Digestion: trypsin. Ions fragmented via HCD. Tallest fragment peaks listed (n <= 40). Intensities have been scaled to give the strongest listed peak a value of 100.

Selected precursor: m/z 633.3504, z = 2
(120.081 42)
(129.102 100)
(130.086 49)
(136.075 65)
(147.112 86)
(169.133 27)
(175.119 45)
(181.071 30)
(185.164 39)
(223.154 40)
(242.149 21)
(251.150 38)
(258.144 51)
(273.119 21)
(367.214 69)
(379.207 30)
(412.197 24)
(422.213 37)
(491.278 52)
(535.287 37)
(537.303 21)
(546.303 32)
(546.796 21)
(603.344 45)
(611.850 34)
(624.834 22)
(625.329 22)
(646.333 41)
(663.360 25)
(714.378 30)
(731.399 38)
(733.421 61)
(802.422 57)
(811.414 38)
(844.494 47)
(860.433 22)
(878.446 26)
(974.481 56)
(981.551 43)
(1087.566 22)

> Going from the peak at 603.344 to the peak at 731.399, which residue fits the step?
Gap of 128.055 observed, consistent with residue mass 128.059 for glutamine (Q).

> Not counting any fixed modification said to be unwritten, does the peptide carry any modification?
Yes, namely carbamylation on the N-terminus.

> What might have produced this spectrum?
(+43.01)-LQHLQGSALQK
Posterior probability: 99%

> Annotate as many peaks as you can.
y1 +K = 147.112, y6 = 603.344, y7 +Q = 731.399, y8 +L = 844.494, y9 +H = 981.551, y9^2+ = 491.278, b3 +(+43.01)-LQH = 422.213, b5 +LQ = 663.360, b8 +GSA = 878.446, y1-17 = 130.086, y2-17 = 258.144, y7-17 = 714.378, y10-18^2+ = 546.303, y10-17^2+ = 546.796, b5-17 = 646.333, b8-18 = 860.433, a1 = 129.102, prec-17^2+ = 624.834, internal-HL-28 = 223.154, internal-LQ = 242.149, internal-HL = 251.150, internal-QGS = 273.119, internal-QHL = 379.207

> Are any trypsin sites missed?
Missed sites: 0.